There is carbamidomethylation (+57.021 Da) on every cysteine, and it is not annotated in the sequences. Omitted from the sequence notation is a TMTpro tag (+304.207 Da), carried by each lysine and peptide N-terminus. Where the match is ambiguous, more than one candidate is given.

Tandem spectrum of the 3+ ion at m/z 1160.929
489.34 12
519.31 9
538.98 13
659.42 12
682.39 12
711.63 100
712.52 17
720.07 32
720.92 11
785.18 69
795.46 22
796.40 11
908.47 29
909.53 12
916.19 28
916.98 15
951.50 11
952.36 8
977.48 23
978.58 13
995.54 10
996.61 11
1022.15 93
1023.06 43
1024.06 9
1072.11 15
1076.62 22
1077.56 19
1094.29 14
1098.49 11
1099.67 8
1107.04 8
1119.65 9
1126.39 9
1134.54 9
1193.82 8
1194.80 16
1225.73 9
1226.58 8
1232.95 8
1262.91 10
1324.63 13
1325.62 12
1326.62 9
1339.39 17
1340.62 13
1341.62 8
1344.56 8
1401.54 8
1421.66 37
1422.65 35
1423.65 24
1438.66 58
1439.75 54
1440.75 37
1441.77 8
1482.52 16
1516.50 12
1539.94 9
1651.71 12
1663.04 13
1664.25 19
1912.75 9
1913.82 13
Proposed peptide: VDYILSVMNVPDFDFPPEFYEHAK
Confidence: 0.99
Modifications: only the fixed ones
Calculated monoisotopic mass: 3479.7609 Da
Explained intensity: 63%
Cleavages seen: 15 of 23
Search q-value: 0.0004
Protein match: Guanine nucleotide-binding protein G(s) subunit alpha isoforms short (GNAS, P63092)
Protein positions: 128-151
Measured neutral mass: 3479.765 Da
Annotation: {"519.31": "b2", "659.42": "y3", "682.39": "b3", "711.63": "y9++", "720.07": "b10++", "785.18": "y10++", "795.46": "b4", "796.40": "b4 isotope", "908.47": "b5", "909.53": "b5 isotope", "916.19": "y12++", "951.50": "y5", "977.48": "b6-H2O", "978.58": "b6-H2O isotope", "995.54": "b6", "1022.15": "y14++", "1076.62": "b7-H2O", "1077.56": "b7-H2O isotope", "1098.49": "y6", "1099.67": "y6 isotope", "1193.82": "y17++", "1225.73": "b8", "1226.58": "b8 isotope", "1324.63": "y8", "1325.62": "y8 isotope", "1421.66": "y9", "1422.65": "y9 isotope", "1438.66": "b10", "1439.75": "b10 isotope", "1912.75": "b14"}

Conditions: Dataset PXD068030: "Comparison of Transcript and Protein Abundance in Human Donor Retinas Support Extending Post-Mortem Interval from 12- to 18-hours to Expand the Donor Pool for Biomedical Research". Taxon: Homo sapiens. The sample: material: retina (macular punch inferior to fovea); mixed in multiplex: post-mortem interval 12 h and 18 h, 7 donors; fraction: high pH fraction 34% acetonitrile. Digestion: trypsin. MS2 spectra: CID, acquired on Orbitrap Eclipse. Low-resolution MS/MS; allow 0.5 m/z on fragment masses.